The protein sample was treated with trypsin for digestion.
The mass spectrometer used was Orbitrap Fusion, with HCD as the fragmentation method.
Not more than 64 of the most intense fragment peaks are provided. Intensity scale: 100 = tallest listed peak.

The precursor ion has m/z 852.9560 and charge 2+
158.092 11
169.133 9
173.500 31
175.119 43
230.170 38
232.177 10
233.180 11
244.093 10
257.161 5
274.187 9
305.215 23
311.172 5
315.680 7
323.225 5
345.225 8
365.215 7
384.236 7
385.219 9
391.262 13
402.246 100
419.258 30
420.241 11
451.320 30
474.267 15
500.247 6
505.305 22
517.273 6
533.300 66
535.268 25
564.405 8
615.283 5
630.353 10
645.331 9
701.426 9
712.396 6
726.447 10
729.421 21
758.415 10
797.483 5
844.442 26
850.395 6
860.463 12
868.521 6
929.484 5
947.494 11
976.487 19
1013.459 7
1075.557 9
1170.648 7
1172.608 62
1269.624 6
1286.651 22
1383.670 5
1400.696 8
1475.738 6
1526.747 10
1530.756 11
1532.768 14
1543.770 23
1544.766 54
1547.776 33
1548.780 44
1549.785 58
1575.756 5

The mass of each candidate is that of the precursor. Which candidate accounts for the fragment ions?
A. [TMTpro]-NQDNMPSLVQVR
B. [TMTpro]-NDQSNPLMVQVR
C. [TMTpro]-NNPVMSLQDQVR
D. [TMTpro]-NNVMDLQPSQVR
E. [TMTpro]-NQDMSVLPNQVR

C ([TMTpro]-NNPVMSLQDQVR).

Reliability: almost certain
Fragment matches:
158.092: y1-NH3
175.119: y1
244.093: int. QD
257.161: y2-NH3
274.187: y2
305.215: whole tag
311.172: int. NPV
384.236: y3-H2O
385.219: y3-NH3
391.262: a1
402.246: y3
419.258: b1
500.247: y4-NH3
505.305: a2
517.273: y4
533.300: b2
630.353: b3
645.331: y5
701.426: a4
712.396: b4-NH3
729.421: b4
758.415: y6
844.442: p-NH3^2
860.463: b5
929.484: b6-H2O
947.494: b6
976.487: y8
1075.557: y9
1172.608: y10
1269.624: y11-NH3
1286.651: y11